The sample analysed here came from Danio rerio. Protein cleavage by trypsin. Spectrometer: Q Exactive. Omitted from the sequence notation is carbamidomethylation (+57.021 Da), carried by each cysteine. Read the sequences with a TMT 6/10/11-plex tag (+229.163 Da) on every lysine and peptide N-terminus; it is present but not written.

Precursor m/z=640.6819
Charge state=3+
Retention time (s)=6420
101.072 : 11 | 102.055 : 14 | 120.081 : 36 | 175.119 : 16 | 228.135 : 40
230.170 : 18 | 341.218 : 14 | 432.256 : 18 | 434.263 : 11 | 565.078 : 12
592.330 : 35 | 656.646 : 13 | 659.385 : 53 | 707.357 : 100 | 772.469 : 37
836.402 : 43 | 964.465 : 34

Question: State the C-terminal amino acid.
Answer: Arginine (R)

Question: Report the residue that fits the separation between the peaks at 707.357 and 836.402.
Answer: With a residue mass of 129.043, glutamate (E) matches the gap of 129.045.

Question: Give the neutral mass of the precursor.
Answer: A neutral mass of 1919.024 Da follows from (m/z − 1.00728) × 3.

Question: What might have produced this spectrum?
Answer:
  GFGTDEQAIINLLGSR | confident

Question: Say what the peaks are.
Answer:
b5: 707.36
y6: 659.39
b6: 836.40
internal-IN: 228.14
y7: 772.47
immonium F: 120.08
b4: 592.33
b7: 964.47
tag ion: 230.17
y4: 432.26
y1: 175.12
internal-IIN: 341.22
immonium E: 102.06
b2: 434.26
immonium Q: 101.07

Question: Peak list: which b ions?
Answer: b2, b4, b5, b6 and b7.

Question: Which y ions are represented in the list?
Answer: y1, y4, y6 and y7.

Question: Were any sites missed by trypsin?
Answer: None present.